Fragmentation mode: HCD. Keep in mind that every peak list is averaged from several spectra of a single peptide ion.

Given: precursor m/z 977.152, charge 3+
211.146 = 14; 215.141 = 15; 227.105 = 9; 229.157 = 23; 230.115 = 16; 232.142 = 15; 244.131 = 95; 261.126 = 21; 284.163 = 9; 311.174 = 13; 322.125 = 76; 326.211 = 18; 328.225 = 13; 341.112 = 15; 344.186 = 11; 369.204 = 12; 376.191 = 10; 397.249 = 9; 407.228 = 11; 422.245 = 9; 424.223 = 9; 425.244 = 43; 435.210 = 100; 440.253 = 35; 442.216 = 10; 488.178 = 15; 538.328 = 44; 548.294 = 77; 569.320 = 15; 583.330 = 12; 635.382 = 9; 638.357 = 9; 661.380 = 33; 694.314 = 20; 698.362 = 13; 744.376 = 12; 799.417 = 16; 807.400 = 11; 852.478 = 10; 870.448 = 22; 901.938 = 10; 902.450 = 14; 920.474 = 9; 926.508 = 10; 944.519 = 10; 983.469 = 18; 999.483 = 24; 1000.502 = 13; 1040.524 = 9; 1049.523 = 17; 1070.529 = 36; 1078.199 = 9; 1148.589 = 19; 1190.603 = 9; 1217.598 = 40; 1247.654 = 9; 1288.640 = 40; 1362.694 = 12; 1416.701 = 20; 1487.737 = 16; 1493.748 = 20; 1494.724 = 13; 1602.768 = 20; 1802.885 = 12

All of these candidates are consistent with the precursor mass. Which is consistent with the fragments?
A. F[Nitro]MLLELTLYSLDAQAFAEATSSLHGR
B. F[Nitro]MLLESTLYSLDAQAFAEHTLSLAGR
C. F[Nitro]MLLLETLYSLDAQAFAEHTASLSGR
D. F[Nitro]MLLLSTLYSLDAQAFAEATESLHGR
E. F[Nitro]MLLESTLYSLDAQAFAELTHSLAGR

D, namely F[Nitro]MLLLSTLYSLDAQAFAEATESLHGR. Matched b and y ions per candidate: 4 for A, 2 for B, 2 for C, 18 for D and 2 for E.

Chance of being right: 99%
What each peak is: y2 at 232.142; y3 at 369.204; y5 at 569.320; y6 at 698.362; y14^2 at 744.376; y7 at 799.417; y8 at 870.448; y17^2 at 901.938; y17^2 iso1 at 902.450; y18^2 at 983.469; y9 at 999.483; y9 iso1 at 1000.502; y10 at 1070.529; y22^2 at 1190.603; y11 at 1217.598; y12 at 1288.640; y13 at 1416.701; y14 at 1487.737; y15 at 1602.768; y17 at 1802.885